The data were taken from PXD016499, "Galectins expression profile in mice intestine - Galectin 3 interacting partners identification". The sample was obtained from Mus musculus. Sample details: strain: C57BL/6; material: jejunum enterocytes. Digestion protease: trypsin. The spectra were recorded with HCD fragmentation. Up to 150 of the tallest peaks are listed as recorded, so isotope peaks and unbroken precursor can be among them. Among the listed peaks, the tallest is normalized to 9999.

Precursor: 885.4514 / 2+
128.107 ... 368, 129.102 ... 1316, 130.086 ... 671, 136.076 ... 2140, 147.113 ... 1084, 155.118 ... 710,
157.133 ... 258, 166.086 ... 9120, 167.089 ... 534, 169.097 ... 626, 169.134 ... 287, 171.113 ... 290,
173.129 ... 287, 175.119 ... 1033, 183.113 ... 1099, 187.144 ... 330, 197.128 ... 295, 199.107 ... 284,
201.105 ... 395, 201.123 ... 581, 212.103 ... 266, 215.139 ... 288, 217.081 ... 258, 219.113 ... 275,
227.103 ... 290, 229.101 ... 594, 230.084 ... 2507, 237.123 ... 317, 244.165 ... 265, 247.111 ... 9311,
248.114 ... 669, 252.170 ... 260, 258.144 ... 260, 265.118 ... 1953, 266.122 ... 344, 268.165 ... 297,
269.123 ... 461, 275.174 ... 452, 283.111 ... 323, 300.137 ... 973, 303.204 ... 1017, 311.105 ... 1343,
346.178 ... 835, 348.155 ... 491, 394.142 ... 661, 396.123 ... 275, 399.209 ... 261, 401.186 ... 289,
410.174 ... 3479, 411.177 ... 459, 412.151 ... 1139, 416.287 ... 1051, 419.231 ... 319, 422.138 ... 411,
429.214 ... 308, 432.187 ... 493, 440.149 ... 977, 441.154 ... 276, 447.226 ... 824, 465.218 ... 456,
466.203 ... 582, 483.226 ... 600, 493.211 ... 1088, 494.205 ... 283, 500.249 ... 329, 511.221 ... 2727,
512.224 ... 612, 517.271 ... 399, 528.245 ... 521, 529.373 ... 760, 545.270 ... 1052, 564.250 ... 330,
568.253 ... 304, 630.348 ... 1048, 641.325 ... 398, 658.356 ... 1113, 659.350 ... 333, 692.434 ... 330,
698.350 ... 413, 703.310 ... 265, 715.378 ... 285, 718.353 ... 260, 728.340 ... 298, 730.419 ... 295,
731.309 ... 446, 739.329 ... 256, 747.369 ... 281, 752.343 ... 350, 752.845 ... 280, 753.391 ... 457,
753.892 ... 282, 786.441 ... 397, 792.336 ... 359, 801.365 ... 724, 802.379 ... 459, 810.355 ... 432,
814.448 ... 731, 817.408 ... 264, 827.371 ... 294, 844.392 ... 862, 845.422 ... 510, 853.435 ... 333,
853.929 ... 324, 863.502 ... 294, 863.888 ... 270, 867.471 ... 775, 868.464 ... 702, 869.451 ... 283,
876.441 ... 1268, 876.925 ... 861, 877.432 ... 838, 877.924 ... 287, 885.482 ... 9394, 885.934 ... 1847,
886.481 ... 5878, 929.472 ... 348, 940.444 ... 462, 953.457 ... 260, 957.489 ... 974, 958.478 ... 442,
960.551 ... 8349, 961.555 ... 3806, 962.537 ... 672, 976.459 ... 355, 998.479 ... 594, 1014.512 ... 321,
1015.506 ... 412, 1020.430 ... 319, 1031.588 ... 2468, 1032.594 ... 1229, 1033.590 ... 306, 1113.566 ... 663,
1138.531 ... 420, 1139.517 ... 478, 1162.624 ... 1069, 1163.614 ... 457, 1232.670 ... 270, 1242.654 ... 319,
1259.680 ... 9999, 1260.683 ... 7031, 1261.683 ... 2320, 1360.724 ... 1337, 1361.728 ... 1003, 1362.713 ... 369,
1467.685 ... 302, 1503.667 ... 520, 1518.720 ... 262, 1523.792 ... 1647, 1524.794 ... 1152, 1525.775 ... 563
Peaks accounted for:
y1-18: 129.10
y1-17: 130.09
immonium Y: 136.08
y1: 147.11
internal-AP: 169.10
internal-IG: 171.11
b2-64: 183.11
internal-TP: 199.11
a2: 219.11
b2-18: 229.10
internal-YT-28: 237.12
b2: 247.11
b2 isotope: 248.11
internal-YT: 265.12
internal-YT isotope: 266.12
internal-PGN: 269.12
internal-M[+15.9949]Y-28: 283.11
internal-PMA: 300.14
y3: 303.20
internal-M[+15.9949]Y: 311.11
b3-64: 346.18
internal-M[+15.9949]YT-18: 394.14
internal-TPMA: 401.19
b3: 410.17
b3 isotope: 411.18
internal-M[+15.9949]YT: 412.15
y4: 416.29
internal-PGNY: 432.19
b4-64: 447.23
a4: 483.23
b4-18: 493.21
b4: 511.22
b4 isotope: 512.22
y5: 529.37
internal-PGNYL: 545.27
internal-PMAPGN: 568.25
y12(2+): 630.35
internal-PGNYLI: 658.36
y6: 692.43
y14-18(2+): 753.39
y14-18(2+) isotope: 753.89
b7-18: 792.34
b7: 810.36
y8: 863.50
precursor-18(2+): 876.44
y9: 960.55
y9 isotope: 961.56
y10: 1031.59
y10 isotope: 1032.59
y10 2nd isotope: 1033.59
y11: 1162.62
y12-17: 1242.65
y12: 1259.68
y12 isotope: 1260.68
y12 2nd isotope: 1261.68
y13: 1360.72
y13 isotope: 1361.73
b13: 1467.69
y14: 1523.79
y14 isotope: 1524.79
Candidate: VM[+15.9949]YTPMAPGNYLIGVK
Confidence: 99%
Mods: oxidation on M2
Chemical formula: C81H128N18O22S2
Calculated mass: 1768.8892 Da
Explained intensity: 58%
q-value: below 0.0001
Organism: Mus musculus
Order not shown by the fragments: V1-M2, G9-N10, G14-V15